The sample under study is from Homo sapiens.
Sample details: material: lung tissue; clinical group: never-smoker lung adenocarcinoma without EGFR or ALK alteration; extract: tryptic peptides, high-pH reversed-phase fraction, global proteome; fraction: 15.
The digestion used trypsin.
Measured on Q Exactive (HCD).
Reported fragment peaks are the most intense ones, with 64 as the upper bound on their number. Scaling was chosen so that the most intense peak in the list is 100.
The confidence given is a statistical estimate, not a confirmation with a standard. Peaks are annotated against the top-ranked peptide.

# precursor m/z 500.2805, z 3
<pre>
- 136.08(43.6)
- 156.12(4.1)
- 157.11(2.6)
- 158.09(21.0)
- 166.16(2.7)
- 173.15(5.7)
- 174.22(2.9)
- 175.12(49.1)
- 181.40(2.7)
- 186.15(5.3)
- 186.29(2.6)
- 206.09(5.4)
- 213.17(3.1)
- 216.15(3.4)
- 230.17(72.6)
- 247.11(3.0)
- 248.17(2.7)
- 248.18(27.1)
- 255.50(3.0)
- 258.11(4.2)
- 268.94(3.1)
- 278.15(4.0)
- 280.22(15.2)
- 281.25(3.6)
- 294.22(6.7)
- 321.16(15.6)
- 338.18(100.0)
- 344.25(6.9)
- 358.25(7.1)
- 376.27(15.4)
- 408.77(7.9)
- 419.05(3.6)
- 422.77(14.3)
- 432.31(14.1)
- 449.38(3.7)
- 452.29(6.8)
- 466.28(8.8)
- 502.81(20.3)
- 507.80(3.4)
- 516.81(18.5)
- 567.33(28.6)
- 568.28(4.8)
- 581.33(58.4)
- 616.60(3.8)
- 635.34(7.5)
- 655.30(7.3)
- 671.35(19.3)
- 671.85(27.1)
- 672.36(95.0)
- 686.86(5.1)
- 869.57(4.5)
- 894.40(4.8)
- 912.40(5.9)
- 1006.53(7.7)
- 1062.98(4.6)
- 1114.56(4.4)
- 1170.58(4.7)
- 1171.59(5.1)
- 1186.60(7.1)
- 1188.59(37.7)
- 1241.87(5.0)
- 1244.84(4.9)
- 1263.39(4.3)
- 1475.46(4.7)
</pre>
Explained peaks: 175.12: y1+ +R, 338.18: y2+ +Y, 568.28: y4+ +TE, 655.30: y5+ +S, 912.40: y7+ +QE, 294.22: b1++ +[+229.1629]-K[+229.1629], 358.25: b2++ +Q, 422.77: b3++ +E, 466.28: b4++ +S, 516.81: b5++ +T, 581.33: b6++ +E, 157.11: y1-H2O+, 158.09: y1-NH3+, 321.16: y2-NH3+, 894.40: y7-H2O+, 507.80: b5-H2O++, 258.11: int QE, 136.08: imm Y, 230.17: tag ion
Putative peptide: [+229.1629]-K[+229.1629]QESTEYR
Match confidence: 0.99
Elemental formula: C59[13C]8H109N15[15N]2O21; Mass error: +0.2 ppm; Share of listed intensity explained: 49%; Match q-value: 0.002; Protein match: Vimentin (VIM, P08670); Position in protein: 313-320; Taxon: Homo sapiens; Termini: one end was not made by the enzyme